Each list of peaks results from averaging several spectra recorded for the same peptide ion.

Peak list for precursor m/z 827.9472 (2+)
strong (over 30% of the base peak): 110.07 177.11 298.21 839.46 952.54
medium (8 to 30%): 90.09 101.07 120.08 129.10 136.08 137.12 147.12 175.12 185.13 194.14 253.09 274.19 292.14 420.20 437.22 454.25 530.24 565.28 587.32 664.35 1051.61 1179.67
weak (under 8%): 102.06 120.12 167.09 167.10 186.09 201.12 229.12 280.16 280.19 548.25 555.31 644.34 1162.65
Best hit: GADK[Carbamidomethyl]QVIGQVAADLR[Carbamidomethyl] (45%) or LSDPLATPPLASGPYR (15%) or GAD[Carbamidomethyl]KQVIGQVAADLR[Carbamidomethyl] (5%) or GADKQVIGQVAAD[Carbamidomethyl]LR[Carbamidomethyl] (5%)
Peak annotations under the best match: {"a2": 101.07}

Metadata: Origin (species): Escherichia coli. Frag. method: HCD.